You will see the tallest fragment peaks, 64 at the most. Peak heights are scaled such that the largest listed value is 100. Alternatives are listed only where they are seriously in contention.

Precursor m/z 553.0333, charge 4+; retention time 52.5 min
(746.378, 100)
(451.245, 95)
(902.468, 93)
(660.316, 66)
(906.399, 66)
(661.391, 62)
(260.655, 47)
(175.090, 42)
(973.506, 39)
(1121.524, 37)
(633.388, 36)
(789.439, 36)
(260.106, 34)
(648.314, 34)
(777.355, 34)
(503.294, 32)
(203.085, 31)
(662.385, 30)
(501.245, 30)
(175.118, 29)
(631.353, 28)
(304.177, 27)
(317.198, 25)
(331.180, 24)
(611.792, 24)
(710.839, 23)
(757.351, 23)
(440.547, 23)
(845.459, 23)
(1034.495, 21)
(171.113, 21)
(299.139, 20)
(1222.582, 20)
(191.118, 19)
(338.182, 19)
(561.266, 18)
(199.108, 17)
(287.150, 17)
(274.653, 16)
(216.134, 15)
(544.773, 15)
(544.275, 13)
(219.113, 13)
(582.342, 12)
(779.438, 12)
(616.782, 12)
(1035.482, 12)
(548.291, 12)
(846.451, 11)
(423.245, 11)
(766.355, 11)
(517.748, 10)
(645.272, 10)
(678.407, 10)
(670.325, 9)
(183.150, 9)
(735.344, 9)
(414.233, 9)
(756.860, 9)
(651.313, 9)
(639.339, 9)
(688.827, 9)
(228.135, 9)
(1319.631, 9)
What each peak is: y1 +R = 175.118, y2 +Y = 338.182, y3 +Y = 501.245, y4 +F = 648.314, y5 +E = 777.355, y6 +E = 906.399, y7 +K = 1034.495, y7++ = 517.748, y8 +S = 1121.524, y8++ = 561.266, y9 +T = 1222.582, y9++ = 611.792, y10 +P = 1319.631, y10++ = 660.316, y10+++ = 440.547, y11++ +T = 710.839, b2 +FR = 304.177, b3 +F = 451.245, b4 +P = 548.291, b4++ = 274.653, b6 +LQ = 789.439, y10-H2O++ = 651.313, y12-NH3++ = 766.355, b2-NH3 = 287.150, a3 = 423.245, internal-TP-CO = 171.113, internal-TP = 199.108, internal-SK = 216.134, internal-PTSK = 414.233
ID: FRFPLQTPTSKEEFYYR [firm]
PTMs: none
Calculated monoisotopic mass: 2208.1004 Da
Matched intensity: 46%
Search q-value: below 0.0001
Measured neutral mass: 2208.104 Da

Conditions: Taxonomy: Maribacter sp. MAR_2009_72. Experimental condition: strain: MAR_2009_72 (DSM 29384); material: cells; medium: HaHa_100V with 0.3 g/L casamino acids; treatment: galactose; dose: 2 g/L; time: harvest at OD600 0.25. Protease: trypsin. Data were collected with HCD fragmentation on Q Exactive HF.